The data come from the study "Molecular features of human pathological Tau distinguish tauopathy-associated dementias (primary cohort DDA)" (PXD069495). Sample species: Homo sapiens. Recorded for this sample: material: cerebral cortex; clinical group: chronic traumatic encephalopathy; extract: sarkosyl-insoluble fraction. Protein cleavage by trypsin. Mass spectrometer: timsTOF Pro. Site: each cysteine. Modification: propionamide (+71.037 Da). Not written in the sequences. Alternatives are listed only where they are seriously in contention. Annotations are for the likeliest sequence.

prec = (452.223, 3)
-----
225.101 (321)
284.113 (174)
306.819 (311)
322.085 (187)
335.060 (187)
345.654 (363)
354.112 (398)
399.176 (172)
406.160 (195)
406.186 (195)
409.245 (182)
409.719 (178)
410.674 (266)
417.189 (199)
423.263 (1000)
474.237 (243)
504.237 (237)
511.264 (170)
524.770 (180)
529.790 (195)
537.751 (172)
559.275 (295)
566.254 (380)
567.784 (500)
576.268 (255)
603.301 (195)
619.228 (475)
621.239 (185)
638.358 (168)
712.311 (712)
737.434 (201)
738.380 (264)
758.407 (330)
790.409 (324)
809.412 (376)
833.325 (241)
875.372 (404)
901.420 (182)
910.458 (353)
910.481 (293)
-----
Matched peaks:
- y3+ +YIK, 423.263
- y7+, 910.481
- y9++ +SH, 567.784
- b5+, 619.228
- b7+ +VD, 833.325
- y9-NH3++, 559.275
Hits: {"GYSHCVDVYIK": "95%"}
PTMs: only the fixed ones
Calculated monoisotopic mass: 1353.6387 Da
Explained intensity: 24%
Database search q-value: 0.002
From protein: Exocyst complex component 5 (EXOC5, O00471)
Taxon: Homo sapiens
Residues whose order the peaks leave open: G1-Y2, S3-H4, V6-D7, Y9-K11